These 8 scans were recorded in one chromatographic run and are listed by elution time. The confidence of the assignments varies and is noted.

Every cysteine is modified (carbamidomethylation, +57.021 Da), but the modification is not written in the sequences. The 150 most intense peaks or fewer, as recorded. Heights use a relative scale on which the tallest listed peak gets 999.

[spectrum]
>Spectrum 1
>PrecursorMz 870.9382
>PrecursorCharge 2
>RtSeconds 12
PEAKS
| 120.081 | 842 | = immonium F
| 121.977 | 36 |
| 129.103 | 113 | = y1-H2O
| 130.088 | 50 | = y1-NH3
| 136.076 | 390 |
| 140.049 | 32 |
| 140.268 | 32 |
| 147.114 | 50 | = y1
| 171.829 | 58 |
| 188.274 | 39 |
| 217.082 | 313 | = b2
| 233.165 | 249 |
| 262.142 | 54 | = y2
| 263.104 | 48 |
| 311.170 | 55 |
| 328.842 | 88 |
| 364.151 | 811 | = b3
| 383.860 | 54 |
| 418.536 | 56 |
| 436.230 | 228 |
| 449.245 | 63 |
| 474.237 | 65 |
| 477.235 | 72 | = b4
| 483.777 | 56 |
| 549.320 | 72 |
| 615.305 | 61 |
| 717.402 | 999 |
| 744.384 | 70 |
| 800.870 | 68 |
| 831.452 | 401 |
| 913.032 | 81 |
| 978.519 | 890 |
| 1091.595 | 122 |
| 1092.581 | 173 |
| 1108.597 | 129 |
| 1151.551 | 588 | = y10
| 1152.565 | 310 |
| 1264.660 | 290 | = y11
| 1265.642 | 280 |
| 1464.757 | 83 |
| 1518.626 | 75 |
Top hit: TDFILGQSLEDFLDK
Estimated confidence: strong

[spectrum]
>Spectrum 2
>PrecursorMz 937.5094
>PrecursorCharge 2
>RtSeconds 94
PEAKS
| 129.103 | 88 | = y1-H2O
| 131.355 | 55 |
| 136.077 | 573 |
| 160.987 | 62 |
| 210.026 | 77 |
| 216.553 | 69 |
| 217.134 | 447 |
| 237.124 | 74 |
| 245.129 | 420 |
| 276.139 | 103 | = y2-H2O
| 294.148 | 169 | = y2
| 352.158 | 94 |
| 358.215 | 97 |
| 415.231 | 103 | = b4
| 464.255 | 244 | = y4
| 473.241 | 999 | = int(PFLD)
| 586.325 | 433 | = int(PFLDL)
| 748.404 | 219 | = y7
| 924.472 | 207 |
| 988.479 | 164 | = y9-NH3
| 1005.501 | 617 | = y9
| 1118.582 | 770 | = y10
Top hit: GLPFLDLIQEGNIGLM[+15.9949]K
Estimated confidence: strong

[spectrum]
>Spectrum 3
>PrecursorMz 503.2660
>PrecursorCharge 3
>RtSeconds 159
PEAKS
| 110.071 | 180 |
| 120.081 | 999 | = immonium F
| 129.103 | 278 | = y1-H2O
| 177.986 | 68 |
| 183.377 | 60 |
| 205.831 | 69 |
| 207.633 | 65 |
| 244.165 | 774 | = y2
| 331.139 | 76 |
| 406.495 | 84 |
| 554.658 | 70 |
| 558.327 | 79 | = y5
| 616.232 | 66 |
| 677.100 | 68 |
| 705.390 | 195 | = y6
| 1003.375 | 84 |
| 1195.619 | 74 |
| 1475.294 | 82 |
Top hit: ETLMQSLFNSIPK
Estimated confidence: strong

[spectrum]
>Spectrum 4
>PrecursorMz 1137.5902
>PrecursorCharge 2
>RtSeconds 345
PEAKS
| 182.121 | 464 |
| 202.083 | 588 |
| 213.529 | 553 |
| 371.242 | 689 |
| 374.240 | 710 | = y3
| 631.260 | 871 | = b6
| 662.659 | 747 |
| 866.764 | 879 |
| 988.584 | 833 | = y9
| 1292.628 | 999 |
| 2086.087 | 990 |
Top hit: DELSDAIDSNLILEASTINIK
Estimated confidence: weak

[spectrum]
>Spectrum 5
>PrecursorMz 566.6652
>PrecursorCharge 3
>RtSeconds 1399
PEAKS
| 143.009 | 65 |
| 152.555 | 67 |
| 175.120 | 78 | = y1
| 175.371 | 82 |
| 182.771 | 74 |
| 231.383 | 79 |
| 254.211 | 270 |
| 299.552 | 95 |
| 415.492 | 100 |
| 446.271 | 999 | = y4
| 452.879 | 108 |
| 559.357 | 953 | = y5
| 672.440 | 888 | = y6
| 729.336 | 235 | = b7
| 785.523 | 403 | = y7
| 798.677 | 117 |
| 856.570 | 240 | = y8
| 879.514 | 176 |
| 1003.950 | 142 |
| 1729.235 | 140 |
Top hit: LEDLSGNIAILIGTLR
Estimated confidence: strong

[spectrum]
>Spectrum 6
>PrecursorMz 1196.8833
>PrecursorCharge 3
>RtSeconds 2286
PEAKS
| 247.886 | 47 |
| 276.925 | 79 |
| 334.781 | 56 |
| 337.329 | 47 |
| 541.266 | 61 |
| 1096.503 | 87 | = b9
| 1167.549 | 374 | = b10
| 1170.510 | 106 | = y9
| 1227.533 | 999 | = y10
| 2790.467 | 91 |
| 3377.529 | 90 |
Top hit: RVFYTGENEAPNFNLFDYAIGFDELDFNDR
Estimated confidence: weak

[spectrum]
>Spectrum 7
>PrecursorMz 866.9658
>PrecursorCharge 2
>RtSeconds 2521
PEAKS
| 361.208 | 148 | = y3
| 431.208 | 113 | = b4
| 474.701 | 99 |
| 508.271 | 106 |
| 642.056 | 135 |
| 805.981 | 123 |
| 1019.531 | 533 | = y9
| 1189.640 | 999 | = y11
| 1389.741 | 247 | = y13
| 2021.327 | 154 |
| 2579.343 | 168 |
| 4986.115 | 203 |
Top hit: TLESLGLEVDTTIVDK
Estimated confidence: strong

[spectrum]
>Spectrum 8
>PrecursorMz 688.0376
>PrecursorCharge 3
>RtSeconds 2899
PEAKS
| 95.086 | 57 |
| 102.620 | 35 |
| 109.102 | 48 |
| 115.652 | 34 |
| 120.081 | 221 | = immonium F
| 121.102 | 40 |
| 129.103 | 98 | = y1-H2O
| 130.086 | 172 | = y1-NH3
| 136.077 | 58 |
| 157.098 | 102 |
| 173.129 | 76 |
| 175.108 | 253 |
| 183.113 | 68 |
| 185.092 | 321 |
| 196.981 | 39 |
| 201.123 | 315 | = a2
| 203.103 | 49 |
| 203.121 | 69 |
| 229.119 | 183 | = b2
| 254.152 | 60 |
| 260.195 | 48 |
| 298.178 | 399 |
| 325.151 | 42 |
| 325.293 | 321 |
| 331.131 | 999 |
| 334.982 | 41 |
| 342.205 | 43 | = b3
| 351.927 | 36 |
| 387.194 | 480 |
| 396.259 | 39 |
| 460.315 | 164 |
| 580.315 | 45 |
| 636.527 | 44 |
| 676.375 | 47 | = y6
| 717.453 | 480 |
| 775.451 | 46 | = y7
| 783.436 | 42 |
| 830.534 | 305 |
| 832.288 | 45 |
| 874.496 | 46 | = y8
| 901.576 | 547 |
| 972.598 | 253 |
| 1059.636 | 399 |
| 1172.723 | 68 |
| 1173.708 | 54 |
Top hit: DLIEFMVSGPVVVMVLEGK
Estimated confidence: strong

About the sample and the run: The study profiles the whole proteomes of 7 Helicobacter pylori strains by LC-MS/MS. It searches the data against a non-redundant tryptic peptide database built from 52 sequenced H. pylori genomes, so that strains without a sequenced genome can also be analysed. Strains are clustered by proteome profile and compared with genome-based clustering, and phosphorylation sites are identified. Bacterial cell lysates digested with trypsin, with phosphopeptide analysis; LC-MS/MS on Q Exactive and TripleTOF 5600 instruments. Conditions of this sample: organism: Helicobacter pylori. The proteins underwent trypsin digestion.